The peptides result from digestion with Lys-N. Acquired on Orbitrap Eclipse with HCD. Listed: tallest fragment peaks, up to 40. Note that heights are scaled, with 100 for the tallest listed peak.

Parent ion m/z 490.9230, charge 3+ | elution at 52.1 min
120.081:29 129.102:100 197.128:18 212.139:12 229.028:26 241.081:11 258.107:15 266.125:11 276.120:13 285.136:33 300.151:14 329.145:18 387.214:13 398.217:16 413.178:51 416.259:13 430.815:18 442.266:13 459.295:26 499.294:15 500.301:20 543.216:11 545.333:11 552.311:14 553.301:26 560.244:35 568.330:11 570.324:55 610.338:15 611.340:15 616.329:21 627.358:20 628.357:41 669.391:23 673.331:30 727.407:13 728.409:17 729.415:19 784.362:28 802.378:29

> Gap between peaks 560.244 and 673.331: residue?
Peak-to-peak difference 113.087; matches leucine or isoleucine (L/I), residue mass 113.084.

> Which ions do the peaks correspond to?
- 276.120: y(2)
- 413.178: y(3)
- 560.244: y(4)
- 673.331: y(5)
- 802.378: y(6)
- 442.266: b(4)
- 570.324: b(5)
- 669.391: b(6)
- 258.107: y(2)-H2O
- 543.216: y(4)-NH3
- 784.362: y(6)-H2O
- 552.311: b(5)-H2O
- 553.301: b(5)-NH3
- 266.125: int(HQ)
- 285.136: int(FH)
- 329.145: int(AEQ)
- 398.217: int(IFH)
- 120.081: imm F

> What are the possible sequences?
KIAEQVEIFHQE, probability 99%

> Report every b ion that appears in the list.
b4, b5 and b6.

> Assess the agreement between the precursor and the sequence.
Error in ppm: -2.9 (calculated m/z 490.9244).

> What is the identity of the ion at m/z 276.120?
At m/z 276.120 the ion is y(2), which denotes the last 2 residues (QE), charge 1+.

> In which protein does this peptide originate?
Catenin alpha-2 (CTNNA2, P26232), residues 682 to 693.